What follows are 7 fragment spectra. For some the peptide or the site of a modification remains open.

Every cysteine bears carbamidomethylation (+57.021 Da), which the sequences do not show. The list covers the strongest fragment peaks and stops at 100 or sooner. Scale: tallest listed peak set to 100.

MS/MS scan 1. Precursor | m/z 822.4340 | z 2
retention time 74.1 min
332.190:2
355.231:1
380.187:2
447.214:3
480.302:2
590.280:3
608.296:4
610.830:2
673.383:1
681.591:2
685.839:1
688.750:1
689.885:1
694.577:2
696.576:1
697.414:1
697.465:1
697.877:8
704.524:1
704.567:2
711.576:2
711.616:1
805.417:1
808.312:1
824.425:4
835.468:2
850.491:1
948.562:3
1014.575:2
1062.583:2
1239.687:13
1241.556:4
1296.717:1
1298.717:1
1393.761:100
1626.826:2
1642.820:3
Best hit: SYPGPQLDILIDQGK
Probability: 0.99
Monoisotopic mass: 1642.8566 Da
Precursor error: -1.9 ppm
Bond coverage: 7 of 14
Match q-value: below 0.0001
Ion assignments:
  1393.761 y13
  1239.687 y11
  608.296 internal-PGPQLD
  447.214 y4
  332.190 y3
  380.187 internal-PGPQ
  1014.575 y9
  673.383 y6
  1296.717 y12

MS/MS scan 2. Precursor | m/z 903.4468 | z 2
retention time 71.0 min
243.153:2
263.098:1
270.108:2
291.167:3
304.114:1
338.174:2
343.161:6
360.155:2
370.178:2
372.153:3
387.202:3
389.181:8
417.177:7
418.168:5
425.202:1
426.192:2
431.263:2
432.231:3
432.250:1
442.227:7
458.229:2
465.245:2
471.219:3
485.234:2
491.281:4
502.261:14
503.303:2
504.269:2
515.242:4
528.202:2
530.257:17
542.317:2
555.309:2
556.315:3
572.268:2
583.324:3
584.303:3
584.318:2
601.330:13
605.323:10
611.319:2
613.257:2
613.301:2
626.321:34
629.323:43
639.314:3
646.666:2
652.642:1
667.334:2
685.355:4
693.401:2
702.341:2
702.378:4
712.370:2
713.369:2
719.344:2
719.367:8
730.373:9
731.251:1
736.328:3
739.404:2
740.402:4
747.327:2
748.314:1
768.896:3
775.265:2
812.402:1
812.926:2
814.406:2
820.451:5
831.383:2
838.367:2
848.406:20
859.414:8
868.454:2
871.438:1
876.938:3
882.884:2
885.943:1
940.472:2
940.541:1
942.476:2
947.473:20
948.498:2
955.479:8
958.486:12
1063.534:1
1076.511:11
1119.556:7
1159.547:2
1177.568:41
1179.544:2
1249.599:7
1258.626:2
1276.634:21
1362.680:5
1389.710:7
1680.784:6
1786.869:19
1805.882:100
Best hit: GPDFLVTEVENGGSLGSK
Probability: 0.98
Monoisotopic mass: 1804.8843 Da
Precursor error: -2.9 ppm
Bond coverage: 11 of 17
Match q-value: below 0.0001
Ion assignments:
  1805.882 parent
  629.323 b6
  1177.568 y12
  1276.634 y13
  848.406 y9
  947.473 y10
  530.257 b5
  502.261 a5
  601.330 a6
  958.486 b9
  1076.511 y11
  605.323 y7
  730.373 b7
  719.367 y8
  389.181 a4
  859.414 b8
  417.177 b4
  1389.710 y14
  343.161 internal-VEN
  491.281 y5
  702.378 a7
  291.167 y3
  768.896 y15++
  270.108 b3
  611.319 b6-H2O
  940.472 b9-H2O
  1159.547 y12-H2O
  712.370 b7-H2O
  360.155 internal-PDF
  1258.626 y13-H2O
  702.341 y8-NH3
  831.383 y9-NH3
Probable co-eluting peptide: GFLNSSELSELPAGPER, 2+, precursor 901.95. Ions: y6 626.321, y7 739.404, y8 868.454, y9 955.479

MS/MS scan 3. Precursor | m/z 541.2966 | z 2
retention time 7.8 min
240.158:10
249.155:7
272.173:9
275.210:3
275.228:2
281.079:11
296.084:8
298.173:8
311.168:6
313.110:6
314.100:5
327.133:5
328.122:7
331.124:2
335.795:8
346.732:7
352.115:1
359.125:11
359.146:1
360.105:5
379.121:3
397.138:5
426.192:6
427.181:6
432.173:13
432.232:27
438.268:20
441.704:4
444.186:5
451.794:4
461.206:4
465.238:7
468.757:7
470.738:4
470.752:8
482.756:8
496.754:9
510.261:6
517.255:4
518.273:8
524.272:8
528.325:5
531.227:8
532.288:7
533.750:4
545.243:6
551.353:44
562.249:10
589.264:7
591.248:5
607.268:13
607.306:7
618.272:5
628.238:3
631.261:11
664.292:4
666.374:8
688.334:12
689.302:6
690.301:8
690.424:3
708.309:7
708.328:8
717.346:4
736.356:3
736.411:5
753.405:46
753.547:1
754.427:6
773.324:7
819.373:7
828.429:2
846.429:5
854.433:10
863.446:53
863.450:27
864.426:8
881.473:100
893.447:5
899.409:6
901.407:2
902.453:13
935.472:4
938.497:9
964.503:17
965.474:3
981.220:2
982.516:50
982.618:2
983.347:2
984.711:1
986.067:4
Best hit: VTQSDLYKK
Probability: 0.99
Monoisotopic mass: 1080.5815 Da
Precursor error: -2.7 ppm
Bond coverage: 8 of 8
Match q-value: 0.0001
Ion assignments:
  881.473 y7
  982.516 y8
  753.405 y6
  551.353 y4
  863.450 y7-H2O
  432.232 y7-H2O++
  438.268 y3
  964.503 y8-H2O
  432.173 internal-TQSD
  482.756 y8-H2O++
  531.227 b5
  666.374 y5
  864.426 y7-NH3
  532.288 parent-H2O++
  313.110 internal-QSD-H2O
  311.168 b3-H2O
  935.472 b8
  275.210 y2
  965.474 y8-NH3
  331.124 internal-QSD

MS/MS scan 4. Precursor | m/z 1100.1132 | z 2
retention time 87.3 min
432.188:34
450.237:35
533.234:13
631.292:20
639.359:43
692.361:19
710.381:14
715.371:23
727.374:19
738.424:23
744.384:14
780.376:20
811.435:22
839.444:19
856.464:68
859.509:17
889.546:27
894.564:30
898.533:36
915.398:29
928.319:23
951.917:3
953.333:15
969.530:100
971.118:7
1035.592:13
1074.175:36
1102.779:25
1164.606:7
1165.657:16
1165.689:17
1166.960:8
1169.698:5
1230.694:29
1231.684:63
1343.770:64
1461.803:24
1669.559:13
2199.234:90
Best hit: EFQAGPLLLPVPAQVPQPAAR
Probability: 0.90
Monoisotopic mass: 2198.2212 Da
Precursor error: -4.2 ppm
Bond coverage: 7 of 20
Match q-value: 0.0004
Ion assignments:
  969.530 b9
  2199.234 parent
  856.464 b8
  1343.770 y13
  639.359 y6
  1230.694 y12
  1461.803 b14
  738.424 y7
  1165.657 b11
  1035.592 y20++
  533.234 b5

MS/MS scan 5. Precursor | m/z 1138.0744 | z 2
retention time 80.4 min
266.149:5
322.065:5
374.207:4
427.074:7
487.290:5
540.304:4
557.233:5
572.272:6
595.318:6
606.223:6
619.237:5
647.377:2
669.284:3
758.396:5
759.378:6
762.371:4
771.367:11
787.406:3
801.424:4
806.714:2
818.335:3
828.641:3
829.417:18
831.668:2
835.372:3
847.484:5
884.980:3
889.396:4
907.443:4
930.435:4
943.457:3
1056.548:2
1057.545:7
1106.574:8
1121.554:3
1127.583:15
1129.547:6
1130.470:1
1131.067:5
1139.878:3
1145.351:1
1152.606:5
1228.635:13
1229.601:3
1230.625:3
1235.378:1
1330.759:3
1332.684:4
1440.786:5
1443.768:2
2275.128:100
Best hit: LMNESLM[+15.9949]LVTALNPHIGYDK
Probability: 0.85
Next best: LM[+15.9949]NESLMLVTALNPHIGYDK (0.05)
The doubt is over which residue is modified.
Monoisotopic mass: 2274.1388 Da
Precursor error: -2.0 ppm
Bond coverage: 7 of 19
Ion assignments, taking the likeliest candidate:
  829.417 y7
  1127.583 y10
  1228.635 y11
  771.367 b7-CH4SO
  1129.547 parent-NH3++
  595.318 y5
  1440.786 y13
  557.233 b5-H2O
  930.435 b8-H2O
  1332.684 b12
  835.372 b7
  943.457 y8
  818.335 b7-NH3
  1056.548 y9

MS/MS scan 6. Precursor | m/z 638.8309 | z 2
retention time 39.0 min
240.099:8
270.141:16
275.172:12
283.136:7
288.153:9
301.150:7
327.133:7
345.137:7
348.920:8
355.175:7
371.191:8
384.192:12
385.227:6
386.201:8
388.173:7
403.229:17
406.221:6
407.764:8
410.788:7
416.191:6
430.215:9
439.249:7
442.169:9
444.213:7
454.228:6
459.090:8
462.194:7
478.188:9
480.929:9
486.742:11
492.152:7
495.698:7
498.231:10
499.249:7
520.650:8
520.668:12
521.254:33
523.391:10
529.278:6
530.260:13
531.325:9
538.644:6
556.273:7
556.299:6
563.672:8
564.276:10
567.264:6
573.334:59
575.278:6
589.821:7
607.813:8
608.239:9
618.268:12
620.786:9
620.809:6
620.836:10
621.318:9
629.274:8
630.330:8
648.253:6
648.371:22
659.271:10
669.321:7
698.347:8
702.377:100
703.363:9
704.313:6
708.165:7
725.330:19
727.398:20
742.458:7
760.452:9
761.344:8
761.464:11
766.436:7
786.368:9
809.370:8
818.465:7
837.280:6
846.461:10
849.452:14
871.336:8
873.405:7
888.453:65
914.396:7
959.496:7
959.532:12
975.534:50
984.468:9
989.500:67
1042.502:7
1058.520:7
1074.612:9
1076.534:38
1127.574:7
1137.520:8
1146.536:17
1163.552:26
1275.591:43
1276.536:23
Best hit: LSSTWEGIQAGK
Probability: 0.99
Monoisotopic mass: 1275.6459 Da
Precursor error: +1.0 ppm
Bond coverage: 9 of 11
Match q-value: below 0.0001
Ion assignments:
  702.377 y7
  989.500 y9
  888.453 y8
  573.334 y6
  1076.534 y10
  1163.552 y11
  1146.536 y11-NH3
  403.229 y4
  270.141 b3-H2O
  530.260 y10-NH3++
  275.172 y3
  486.742 y9-NH3++
  984.468 b9-H2O
  288.153 b3
  761.344 b7
  386.201 y4-NH3
  371.191 b4-H2O
  1058.520 y10-H2O
  462.194 internal-SSTW
  704.313 b6
  575.278 b5
  556.299 y6-NH3

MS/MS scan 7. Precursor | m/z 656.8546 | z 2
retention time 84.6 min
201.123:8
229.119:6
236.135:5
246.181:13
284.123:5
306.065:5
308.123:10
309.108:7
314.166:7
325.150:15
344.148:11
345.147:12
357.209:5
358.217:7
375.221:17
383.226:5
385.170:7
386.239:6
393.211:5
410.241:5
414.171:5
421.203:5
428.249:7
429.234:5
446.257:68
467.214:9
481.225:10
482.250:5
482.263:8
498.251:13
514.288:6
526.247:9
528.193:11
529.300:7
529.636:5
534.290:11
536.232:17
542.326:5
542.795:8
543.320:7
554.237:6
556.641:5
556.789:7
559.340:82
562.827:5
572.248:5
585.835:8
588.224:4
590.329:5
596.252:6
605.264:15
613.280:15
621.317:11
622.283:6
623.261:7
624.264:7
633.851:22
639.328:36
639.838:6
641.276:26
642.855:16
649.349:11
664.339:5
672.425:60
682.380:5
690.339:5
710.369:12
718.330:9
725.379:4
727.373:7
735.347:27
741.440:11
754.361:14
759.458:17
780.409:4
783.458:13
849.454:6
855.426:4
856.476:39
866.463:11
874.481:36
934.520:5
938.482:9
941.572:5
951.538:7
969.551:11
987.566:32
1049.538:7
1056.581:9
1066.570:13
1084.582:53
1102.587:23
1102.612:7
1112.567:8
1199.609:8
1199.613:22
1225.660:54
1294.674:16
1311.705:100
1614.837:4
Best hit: unknown

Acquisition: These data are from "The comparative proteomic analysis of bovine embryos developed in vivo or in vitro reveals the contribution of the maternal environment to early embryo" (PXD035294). Material from Bos taurus was analysed. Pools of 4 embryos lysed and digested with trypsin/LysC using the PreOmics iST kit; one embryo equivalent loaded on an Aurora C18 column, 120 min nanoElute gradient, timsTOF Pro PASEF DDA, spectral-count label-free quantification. Proteins were proteolysed with trypsin. Instrument: timsTOF.